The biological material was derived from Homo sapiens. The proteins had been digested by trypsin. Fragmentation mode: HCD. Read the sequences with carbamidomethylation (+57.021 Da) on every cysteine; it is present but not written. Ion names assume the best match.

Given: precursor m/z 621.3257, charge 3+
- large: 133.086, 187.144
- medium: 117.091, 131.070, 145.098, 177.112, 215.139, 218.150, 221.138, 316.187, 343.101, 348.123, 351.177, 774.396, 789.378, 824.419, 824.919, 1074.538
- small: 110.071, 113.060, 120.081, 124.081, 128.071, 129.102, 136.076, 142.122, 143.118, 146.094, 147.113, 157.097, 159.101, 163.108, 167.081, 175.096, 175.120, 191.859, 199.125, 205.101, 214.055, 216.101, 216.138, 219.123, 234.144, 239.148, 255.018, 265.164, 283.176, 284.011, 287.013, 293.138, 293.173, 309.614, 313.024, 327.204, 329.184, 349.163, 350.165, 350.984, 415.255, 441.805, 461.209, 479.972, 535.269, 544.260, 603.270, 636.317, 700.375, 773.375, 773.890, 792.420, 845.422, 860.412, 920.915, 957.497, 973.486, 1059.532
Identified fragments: 147.113 = y1 +K, 218.150 = y2 +A, 535.269 = y5 +STE, 636.317 = y6 +T, 773.375 = y7 +H, 957.497 = y9 +LA, 700.375 = y13^2, 773.890 = y14^2 +M[Oxidation], 824.419 = y15^2 +T, 215.139 = b2 +TL, 316.187 = b3 +T, 129.102 = y1-H2O, 329.184 = y3-H2O, 792.420 = y15-CH4SO^2, 187.144 = a2, 110.071 = imm(H), 824.919 = y15^2 13C
Possible peptides:
#1 TLTM[Oxidation]DILTLAHTSTEAK (0.98)
Molecular formula: C79H136N20O29S
Matched intensity: 44%
Protein: Mucin-20 (MUC20, Q8N307)
Protein positions: 154-170
Taxon: Homo sapiens